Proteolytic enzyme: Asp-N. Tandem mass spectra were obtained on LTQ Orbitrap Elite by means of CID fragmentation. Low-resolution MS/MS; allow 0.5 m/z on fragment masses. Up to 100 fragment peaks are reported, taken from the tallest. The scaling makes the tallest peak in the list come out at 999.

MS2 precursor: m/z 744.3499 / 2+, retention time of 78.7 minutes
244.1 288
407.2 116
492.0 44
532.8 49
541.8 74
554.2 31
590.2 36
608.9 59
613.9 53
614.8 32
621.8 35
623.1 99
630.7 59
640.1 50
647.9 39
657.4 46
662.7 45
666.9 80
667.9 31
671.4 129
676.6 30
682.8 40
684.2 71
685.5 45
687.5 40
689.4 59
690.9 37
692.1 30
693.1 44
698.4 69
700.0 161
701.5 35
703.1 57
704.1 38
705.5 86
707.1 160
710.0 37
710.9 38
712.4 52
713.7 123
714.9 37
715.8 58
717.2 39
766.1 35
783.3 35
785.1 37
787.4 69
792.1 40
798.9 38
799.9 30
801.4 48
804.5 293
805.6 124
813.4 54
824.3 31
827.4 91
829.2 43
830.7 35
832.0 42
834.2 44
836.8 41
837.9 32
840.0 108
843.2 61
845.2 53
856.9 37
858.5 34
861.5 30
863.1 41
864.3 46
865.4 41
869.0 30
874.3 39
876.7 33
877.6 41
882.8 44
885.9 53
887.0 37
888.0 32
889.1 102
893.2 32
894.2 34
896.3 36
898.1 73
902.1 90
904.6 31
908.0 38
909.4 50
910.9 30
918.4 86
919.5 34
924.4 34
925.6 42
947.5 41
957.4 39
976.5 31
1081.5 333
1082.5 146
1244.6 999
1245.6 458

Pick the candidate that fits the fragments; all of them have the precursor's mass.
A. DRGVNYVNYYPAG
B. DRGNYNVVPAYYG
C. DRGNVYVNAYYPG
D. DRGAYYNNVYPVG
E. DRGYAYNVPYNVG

Final answer: A, DRGVNYVNYYPAG.

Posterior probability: 99%
Explained peaks: 244.1 is y3 or a2; 407.2 is y4; 623.1 is b10++; 671.4 is b11++; 684.2 is y6; 705.5 is b6; 707.1 is b12++; 783.3 is y7; 787.4 is b7-NH3; 804.5 is b7; 805.6 is b7 isotope; 918.4 is b8; 919.5 is b8 isotope; 1081.5 is b9; 1082.5 is b9 isotope; 1244.6 is b10; 1245.6 is b10 isotope